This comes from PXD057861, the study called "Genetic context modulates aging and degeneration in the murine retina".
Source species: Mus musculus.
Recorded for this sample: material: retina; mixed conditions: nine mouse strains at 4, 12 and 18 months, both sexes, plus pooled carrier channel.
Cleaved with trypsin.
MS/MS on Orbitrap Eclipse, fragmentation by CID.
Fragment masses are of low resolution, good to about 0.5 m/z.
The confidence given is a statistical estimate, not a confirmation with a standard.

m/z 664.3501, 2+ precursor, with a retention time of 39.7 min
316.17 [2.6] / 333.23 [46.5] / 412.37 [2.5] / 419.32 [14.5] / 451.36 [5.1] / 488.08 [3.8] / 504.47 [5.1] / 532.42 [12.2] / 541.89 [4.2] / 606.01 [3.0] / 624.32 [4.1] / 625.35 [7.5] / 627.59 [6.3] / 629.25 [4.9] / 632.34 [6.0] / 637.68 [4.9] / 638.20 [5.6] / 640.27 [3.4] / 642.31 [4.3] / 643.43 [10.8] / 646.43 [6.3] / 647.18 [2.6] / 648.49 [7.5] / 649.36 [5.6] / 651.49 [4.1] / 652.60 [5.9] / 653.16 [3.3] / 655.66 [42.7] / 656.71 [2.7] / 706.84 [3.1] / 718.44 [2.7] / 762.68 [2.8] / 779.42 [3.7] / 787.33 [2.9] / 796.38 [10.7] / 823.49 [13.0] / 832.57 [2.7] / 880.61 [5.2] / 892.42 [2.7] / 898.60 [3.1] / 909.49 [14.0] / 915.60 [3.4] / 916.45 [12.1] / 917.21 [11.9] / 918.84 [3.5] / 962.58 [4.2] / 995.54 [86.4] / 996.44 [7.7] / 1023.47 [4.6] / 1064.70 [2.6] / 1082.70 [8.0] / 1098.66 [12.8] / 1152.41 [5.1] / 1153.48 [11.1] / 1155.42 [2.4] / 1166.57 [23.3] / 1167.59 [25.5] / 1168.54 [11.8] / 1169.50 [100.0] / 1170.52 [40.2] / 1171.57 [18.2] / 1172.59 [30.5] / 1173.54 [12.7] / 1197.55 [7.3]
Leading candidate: (tmtpro)-NIQYGDSAR (prob. 99%)
Modified residues: a TMTpro tag on the N-terminus
Chemical formula: C50[13C]7H91N15[15N]2O19
Share of listed intensity explained: 40%
Backbone bonds with an ion: 7 of 8
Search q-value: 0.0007
Protein match: Guanine nucleotide-binding protein G(t) subunit alpha-1 (Gnat1, P20612)
Position in protein: 88-96
Species: Mus musculus
Peptide ends: one end was not made by the enzyme
Peak labels:
y3-NH3	316.17
y3	333.23
b1	419.32
a2	504.47
b2	532.42
b3-NH3	643.43
precursor-H2O++	655.66
y7-NH3	779.42
y7	796.38
b4	823.49
b5	880.61
y8-NH3	892.42
y8	909.49
b6	995.54
b6 iso1	996.44
b7	1082.70
b8	1153.48